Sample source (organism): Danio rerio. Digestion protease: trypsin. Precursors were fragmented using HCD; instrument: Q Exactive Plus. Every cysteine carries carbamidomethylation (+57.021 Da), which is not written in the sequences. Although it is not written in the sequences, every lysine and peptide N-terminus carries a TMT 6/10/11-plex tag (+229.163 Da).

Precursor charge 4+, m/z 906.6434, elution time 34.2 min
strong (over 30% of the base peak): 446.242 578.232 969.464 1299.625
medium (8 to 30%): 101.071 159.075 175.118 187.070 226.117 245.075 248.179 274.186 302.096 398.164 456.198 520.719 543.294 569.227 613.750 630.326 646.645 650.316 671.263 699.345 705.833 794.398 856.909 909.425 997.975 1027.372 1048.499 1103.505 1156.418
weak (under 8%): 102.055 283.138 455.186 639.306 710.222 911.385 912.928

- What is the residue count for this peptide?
  31 amino acid residues.

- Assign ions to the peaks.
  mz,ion
175.118,y1
274.186,y2
794.398,y6
909.425,y7
1103.505,y9
1299.625,y11
650.316,y11++
856.909,y15++
969.464,y17++
646.645,y17+++
997.975,y18++
1048.499,y19++
446.242,b2
543.294,b3
630.326,b4
1027.372,b7
1156.418,b8
705.833,y12-NH3++
159.075,internal TG
187.070,internal DA
226.117,internal PQ
245.075,internal DE
283.138,internal GPQ
302.096,internal DAD
398.164,internal PQGD
639.306,internal PQGDIQ
101.071,immonium Q
102.055,immonium E

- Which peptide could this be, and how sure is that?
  {"TDPSS(ph)DDEDADATGPQGDIQPVGHDYVEEVR": "95%"}

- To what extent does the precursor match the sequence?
  From the calculated m/z, 906.6429, an error of +0.6 ppm follows.

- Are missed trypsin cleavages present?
  None were missed.

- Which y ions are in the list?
  y1, y2, y6, y7, y9, y11, y15, y17, y18 and y19.

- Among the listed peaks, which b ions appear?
  b2, b3, b4, b7 and b8.